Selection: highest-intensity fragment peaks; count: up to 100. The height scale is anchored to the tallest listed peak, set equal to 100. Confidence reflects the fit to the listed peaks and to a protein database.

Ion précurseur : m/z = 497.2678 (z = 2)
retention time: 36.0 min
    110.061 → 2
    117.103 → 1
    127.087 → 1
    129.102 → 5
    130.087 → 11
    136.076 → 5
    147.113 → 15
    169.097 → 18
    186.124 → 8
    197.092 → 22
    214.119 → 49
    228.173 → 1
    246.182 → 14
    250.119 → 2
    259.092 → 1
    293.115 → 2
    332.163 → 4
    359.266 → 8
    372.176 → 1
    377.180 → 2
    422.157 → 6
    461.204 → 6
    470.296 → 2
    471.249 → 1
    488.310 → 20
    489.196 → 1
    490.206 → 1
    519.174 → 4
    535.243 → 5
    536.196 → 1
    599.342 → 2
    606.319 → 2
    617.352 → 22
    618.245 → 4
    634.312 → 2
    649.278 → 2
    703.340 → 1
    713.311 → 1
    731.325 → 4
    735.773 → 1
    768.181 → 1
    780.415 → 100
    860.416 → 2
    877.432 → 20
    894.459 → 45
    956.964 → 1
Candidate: VNYEQ[+0.9840]IVK (confidence 99%)
Elemental formula: C45H72N10O15
Calculated monoisotopic mass: 992.5179 Da
Matched intensity: 88%
Source protein: Max-like protein X (MLX, Q9UH92)
Organism: Homo sapiens
Neutral mass: 992.521 Da
Annotation: 780.415 = y6, 214.119 = b2, 894.459 = y7, 617.352 = y5, 197.092 = b2-NH3, 877.432 = y7-NH3, 488.310 = y4, 147.113 = y1, 246.182 = y2, 130.087 = y1-NH3, 359.266 = y3, 186.124 = a2, 422.157 = int YEQ[+0.9840], 129.102 = y1-H2O, 136.076 = imm Y, 535.243 = int YEQ[+0.9840]I, 731.325 = b6-NH3, 618.245 = b5-NH3, 293.115 = int YE, 377.180 = b3, 470.296 = y4-H2O, 599.342 = y5-H2O, 536.196 = int NYEQ[+0.9840], 228.173 = y2-H2O, 471.249 = int EQ[+0.9840]IV, 259.092 = int EQ[+0.9840], 489.196 = b4-NH3, 372.176 = int EQ[+0.9840]I

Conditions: The sample was obtained from Homo sapiens. For digestion, trypsin was used. Tandem mass spectra were obtained by HCD.